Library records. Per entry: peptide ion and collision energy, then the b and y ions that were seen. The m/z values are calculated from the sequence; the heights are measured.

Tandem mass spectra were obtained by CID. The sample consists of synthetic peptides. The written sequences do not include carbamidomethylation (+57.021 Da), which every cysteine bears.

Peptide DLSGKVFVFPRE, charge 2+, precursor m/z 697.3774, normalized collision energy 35
229.118;4.00 = b2
300.671;1.00 = b6²⁺
304.162;2.00 = y2
316.150;4.00 = b3
373.172;3.00 = b4
397.713;2.00 = y6²⁺
401.214;21.00 = y3
423.740;2.00 = b8²⁺
447.248;3.00 = y7²⁺
497.274;1.00 = b9²⁺
501.267;14.00 = b5
511.295;9.00 = y8²⁺
539.806;13.00 = y9²⁺
545.800;4.00 = b10²⁺
548.283;50.00 = y4
583.322;43.99 = y10²⁺
600.335;38.99 = b6
623.851;21.00 = b11²⁺
639.864;71.00 = y11²⁺
647.351;50.98 = y5
747.404;16.00 = b7
794.420;100.00 = y6
846.472;27.00 = b8
893.488;79.98 = y7
993.540;15.00 = b9
1021.583;7.00 = y8
1078.604;7.00 = y9
1090.593;1.00 = b10
1165.636;9.00 = y10

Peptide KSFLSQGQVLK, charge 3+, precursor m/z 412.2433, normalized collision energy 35
147.113;11.00 = y1
216.134;10.00 = b2
238.647;2.00 = b4²⁺
244.166;16.00 = y4²⁺
260.197;9.00 = y2
272.676;9.00 = y5²⁺
282.163;11.00 = b5²⁺
336.706;68.02 = y6²⁺
346.192;21.00 = b6²⁺
359.265;10.00 = y3
363.203;9.00 = b3
374.703;9.00 = b7²⁺
380.222;20.00 = y7²⁺
436.764;4.00 = y8²⁺
438.732;8.00 = b8²⁺
476.287;46.00 = b4
487.324;14.00 = y4
488.267;20.00 = b9²⁺
510.298;8.00 = y9²⁺
544.345;100.00 = y5
553.814;7.00 = y10²⁺
563.319;21.00 = b5
672.404;17.00 = y6
691.377;4.00 = b6
748.399;1.00 = b7
759.436;1.00 = y7
975.526;2.00 = b9

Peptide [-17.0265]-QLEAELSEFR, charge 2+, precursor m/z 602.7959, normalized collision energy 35
175.119;2.00 = y1
225.123;4.00 = b2
322.187;36.01 = y2
326.177;1.00 = y5²⁺
354.166;12.00 = b3
425.203;25.00 = b4
426.217;5.00 = y7²⁺
451.230;34.01 = y3
490.738;7.00 = y8²⁺
538.262;100.00 = y4
554.246;64.99 = b5
651.346;77.00 = y5
667.330;64.01 = b6
754.362;23.00 = b7
780.389;28.00 = y6
851.426;10.00 = y7
883.404;7.00 = b8
1030.473;10.00 = b9

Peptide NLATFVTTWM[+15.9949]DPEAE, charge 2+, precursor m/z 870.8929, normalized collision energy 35
299.171;2.00 = b3
400.219;5.00 = b4
445.193;7.00 = y4
547.287;5.00 = b5
560.220;11.00 = y5
646.356;50.98 = b6
707.255;14.00 = y6
747.404;14.00 = b7
848.451;17.00 = b8
893.335;25.00 = y7
994.382;24.00 = y8
1034.531;7.00 = b9
1095.430;100.00 = y9
1181.566;12.00 = b10
1194.498;13.00 = y10
1296.593;9.00 = b11
1341.567;6.00 = y11
1442.614;6.00 = y12
1522.688;5.00 = b13
1593.725;2.00 = b14

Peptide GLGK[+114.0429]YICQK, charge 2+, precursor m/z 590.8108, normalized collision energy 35
228.134;1.00 = b3
275.171;4.00 = y2
356.178;4.00 = y5²⁺
435.202;49.00 = y3
453.729;3.00 = b7²⁺
470.272;26.00 = b4
477.247;18.99 = y6²⁺
505.758;100.00 = y7²⁺
548.286;27.00 = y4
562.300;18.99 = y8²⁺
633.336;16.00 = b5
711.349;66.02 = y5
746.420;37.01 = b6
906.450;10.00 = b7
953.487;3.00 = y6
1010.509;11.00 = y7
1034.509;10.00 = b8

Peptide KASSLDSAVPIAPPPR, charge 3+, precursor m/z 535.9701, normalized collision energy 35
175.119;1.00 = y1
233.642;4.00 = y4²⁺
244.147;1.00 = b5²⁺
269.161;3.00 = y5²⁺
272.172;2.00 = y2
369.224;4.00 = y3
374.203;100.00 = b4
380.695;3.00 = b8²⁺
423.763;4.00 = y8²⁺
430.230;18.99 = b9²⁺
466.277;60.01 = y4
478.756;12.00 = b10²⁺
487.287;2.00 = b5
502.798;3.00 = y10²⁺
570.817;85.99 = b12²⁺
619.343;1.00 = b13²⁺
650.398;4.00 = y6
689.346;6.00 = b7
703.886;4.00 = y14²⁺
716.396;2.00 = b15²⁺
739.404;1.00 = y15²⁺
747.451;24.00 = y7
760.384;8.00 = b8
859.452;66.99 = b9
1069.589;2.00 = b11
1140.626;2.00 = b12

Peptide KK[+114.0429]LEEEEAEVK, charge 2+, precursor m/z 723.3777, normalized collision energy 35
246.181;22.00 = y2
371.240;23.00 = b2
375.224;5.00 = y3
436.230;1.00 = b6²⁺
446.261;22.00 = y4
484.324;10.00 = b3
500.751;5.00 = b7²⁺
536.269;12.00 = b8²⁺
575.304;14.00 = y5
600.791;27.00 = b9²⁺
613.367;12.00 = b4
650.325;17.00 = b10²⁺
659.330;100.00 = y10²⁺
704.346;15.00 = y6
742.409;10.00 = b5
833.389;22.00 = y7
871.452;12.00 = b6
962.431;36.01 = y8
1000.495;25.00 = b7
1071.532;12.00 = b8
1075.515;62.01 = y9
1200.574;62.99 = b9
1299.643;31.01 = b10
1317.653;29.00 = y10

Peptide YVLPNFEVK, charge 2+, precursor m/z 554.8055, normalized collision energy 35
246.181;2.00 = y2
263.139;52.98 = b2
367.198;2.00 = y6²⁺
375.224;1.00 = y3
376.223;25.00 = b3
423.740;32.01 = y7²⁺
522.292;2.00 = y4
636.335;1.00 = y5
733.388;100.00 = y6
734.387;33.01 = b6
846.472;98.00 = y7
863.430;3.00 = b7
945.540;2.00 = y8
962.498;3.00 = b8

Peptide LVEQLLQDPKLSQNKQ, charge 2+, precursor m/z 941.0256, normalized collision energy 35
275.171;2.35 = y2
342.202;7.06 = b3
389.214;7.06 = y3
470.261;37.65 = b4
517.273;4.71 = y4
583.345;82.37 = b5
593.315;2.35 = y10²⁺
604.305;43.53 = y5
649.857;2.35 = y11²⁺
682.893;35.30 = b12²⁺
696.429;100.00 = b6
706.399;9.41 = y12²⁺
717.389;28.25 = y6
746.922;4.71 = b13²⁺
770.428;20.00 = y13²⁺
803.944;10.59 = b14²⁺
824.488;63.53 = b7
834.949;38.82 = y14²⁺
845.484;10.59 = y7
867.991;49.41 = b15²⁺
884.484;7.06 = y15²⁺
939.515;1.18 = b8
942.537;15.30 = y8
1036.567;1.18 = b9
1057.564;54.10 = y9
1164.662;7.06 = b10
1185.622;35.30 = y10
1277.746;37.65 = b11
1298.706;42.36 = y11
1364.778;11.77 = b12
1411.790;10.59 = y12
1492.837;10.59 = b13
1606.880;10.59 = b14
1734.975;2.35 = b15

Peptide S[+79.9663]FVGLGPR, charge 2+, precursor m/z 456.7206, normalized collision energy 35
272.172;6.00 = y2
299.687;1.00 = y6²⁺
315.074;6.00 = b2
329.193;100.00 = y3
373.221;7.00 = y7²⁺
414.142;40.99 = b3
442.277;11.00 = y4
471.164;6.00 = b4
499.299;62.99 = y5
584.248;40.99 = b5
598.367;14.00 = y6
641.269;1.00 = b6

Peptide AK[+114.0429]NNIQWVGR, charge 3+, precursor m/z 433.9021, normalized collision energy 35
232.140;9.00 = y2
259.148;6.00 = y4²⁺
271.638;1.00 = b4²⁺
314.182;100.00 = b2
323.177;14.00 = y5²⁺
328.180;41.99 = b5²⁺
331.209;14.00 = y3
379.719;5.00 = y6²⁺
392.209;41.99 = b6²⁺
428.225;3.00 = b3
485.249;16.00 = b7²⁺
493.762;4.00 = y8²⁺
517.288;56.98 = y4
534.783;6.00 = b8²⁺
542.268;21.00 = b4
614.831;7.00 = y9²⁺
645.347;60.99 = y5
655.352;11.00 = b5
783.411;4.00 = b6

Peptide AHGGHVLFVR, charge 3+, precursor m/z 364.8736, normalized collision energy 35
175.119;5.00 = y1
209.103;28.00 = b2
230.606;15.00 = b5²⁺
266.125;18.99 = b3
267.674;11.00 = y4²⁺
274.187;7.00 = y2
280.140;36.01 = b6²⁺
317.208;11.00 = y5²⁺
323.146;18.01 = b4
336.682;35.01 = b7²⁺
385.737;13.00 = y6²⁺
410.217;5.00 = b8²⁺
414.248;4.00 = y7²⁺
421.256;75.00 = y3
442.759;100.00 = y8²⁺
459.751;2.00 = b9²⁺
460.205;62.99 = b5
511.288;9.00 = y9²⁺
534.340;74.02 = y4
559.274;13.00 = b6
633.408;12.00 = y5

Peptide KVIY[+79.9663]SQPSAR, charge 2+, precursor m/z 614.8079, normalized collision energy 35
175.119;2.00 = y1
228.171;8.00 = b2
246.156;4.00 = y2
323.169;6.00 = y6²⁺
333.188;4.00 = y3
341.255;7.00 = b3
430.241;89.01 = y4
492.234;8.00 = b8²⁺
501.226;31.01 = y8²⁺
550.760;32.01 = y9²⁺
558.299;14.00 = y5
584.284;12.00 = b4
645.331;36.01 = y6
671.316;8.00 = b5
799.375;33.01 = b6
888.361;58.98 = y7
896.428;2.00 = b7
983.460;5.00 = b8
1001.445;100.00 = y8
1054.497;8.00 = b9
1100.514;48.00 = y9

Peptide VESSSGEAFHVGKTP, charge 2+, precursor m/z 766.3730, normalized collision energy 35
402.235;3.00 = y4
501.303;2.00 = y5
594.270;4.00 = b12²⁺
638.362;4.00 = y6
652.318;9.00 = y13²⁺
658.318;9.00 = b13²⁺
676.278;1.00 = b7
708.841;100.00 = b14²⁺
716.839;2.00 = y14²⁺
785.430;2.00 = y7
856.468;2.00 = y8
894.384;2.00 = b9
1031.443;5.00 = b10
1042.532;2.00 = y10
1129.564;1.00 = y11
1130.511;12.00 = b11
1187.533;2.00 = b12
1303.628;2.00 = y13
1315.628;5.00 = b13